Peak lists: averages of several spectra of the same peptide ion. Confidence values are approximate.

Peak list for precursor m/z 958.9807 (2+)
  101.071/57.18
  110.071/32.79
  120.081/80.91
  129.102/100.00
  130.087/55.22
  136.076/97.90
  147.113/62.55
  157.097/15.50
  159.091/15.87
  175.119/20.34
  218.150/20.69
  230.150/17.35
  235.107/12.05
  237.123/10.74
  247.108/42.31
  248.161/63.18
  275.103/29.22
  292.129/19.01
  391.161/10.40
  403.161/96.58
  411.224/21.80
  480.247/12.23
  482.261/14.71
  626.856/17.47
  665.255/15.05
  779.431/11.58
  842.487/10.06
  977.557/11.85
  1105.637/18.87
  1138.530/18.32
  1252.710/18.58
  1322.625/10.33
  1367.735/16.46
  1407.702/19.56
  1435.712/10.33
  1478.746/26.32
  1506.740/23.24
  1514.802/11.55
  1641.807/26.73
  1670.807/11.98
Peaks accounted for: {"147.113": "y1 +K", "248.161": "y2 +T", "411.224": "y3 +Y", "482.261": "y4 +A", "779.431": "y7 +PSI", "1105.637": "y10 +GLR", "1252.710": "y11 +F", "626.856": "y11²⁺", "1367.735": "y12 +D", "1514.802": "y13 +F", "275.103": "b2 +Q[-17.0265]Y", "403.161": "b3 +Q", "665.255": "b5 +FD", "1138.530": "b9", "1322.625": "b11 +PS", "1435.712": "b12 +I", "1506.740": "b13 +A", "129.102": "y1-H2O", "130.087": "y1-NH3", "230.150": "y2-H2O", "247.108": "a2", "1407.702": "a12", "1478.746": "a13", "235.107": "int(AY)", "292.129": "int(YQ)", "391.161": "int(QFD)", "101.071": "imm Q", "120.081": "imm F", "136.076": "imm Y"}
Candidate sequences:
#1 Q[-17.0265]YQFDFGLRPSIAYTK - 99%
Matched intensity: 84%
Bonds covered: 11 of 15
Order not fixed by the main ion series: Q1-Y2, G7-R9, P10-S11

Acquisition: Origin (species): Escherichia coli. The data were collected using HCD fragmentation.